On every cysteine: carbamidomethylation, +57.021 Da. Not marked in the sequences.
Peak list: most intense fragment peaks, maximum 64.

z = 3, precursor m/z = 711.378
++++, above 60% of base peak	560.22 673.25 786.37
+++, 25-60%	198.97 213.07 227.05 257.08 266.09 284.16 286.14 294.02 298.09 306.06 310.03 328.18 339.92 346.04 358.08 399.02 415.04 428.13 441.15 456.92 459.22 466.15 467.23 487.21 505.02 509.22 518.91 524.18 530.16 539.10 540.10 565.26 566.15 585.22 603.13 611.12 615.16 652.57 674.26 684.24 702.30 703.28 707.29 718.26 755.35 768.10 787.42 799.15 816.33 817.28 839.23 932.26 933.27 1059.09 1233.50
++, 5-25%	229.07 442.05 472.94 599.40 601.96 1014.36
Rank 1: NLEM(ox)VDVDVSDILLTIAQK
Match confidence: almost certain
Not ruled out: none close
Modified residues: oxidation on M4
Matched intensity: 31%
Backbone bonds with an ion: 9 of 18
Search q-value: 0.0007
Protein match: Uncharacterized protein (Tery_3933, Q10XR0)
Location: 104-122
Precursor neutral mass: 2131.112 Da
Residues whose order the peaks leave open: N1-V5, V7-D8, V9-D11, A17-K19
Peak labels: 346.04 [y3+], 459.22 [y4+], 560.22 [y5+], 673.25 [y6+], 786.37 [y7+], 603.13 [b5+], 718.26 [b6+], 932.26 [b8+], 1233.50 [b11+], 257.08 [y2-H2O+], 441.15 [y4-H2O+], 585.22 [b5-H2O+], 1014.36 [y9+ or b9-NH3+], 674.26 [y6+ M+1], 787.42 [y7+ M+1]

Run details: Organism(s): Trichodesmium erythraeum IMS101. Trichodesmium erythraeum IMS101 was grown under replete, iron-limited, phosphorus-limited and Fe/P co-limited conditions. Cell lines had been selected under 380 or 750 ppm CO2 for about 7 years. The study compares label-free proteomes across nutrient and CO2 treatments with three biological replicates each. Experimental condition: strain: IMS101. Proteolytic enzyme: trypsin. The experiment used Orbitrap Fusion as its mass spectrometer. Low-resolution MS/MS; allow 0.5 m/z on fragment masses.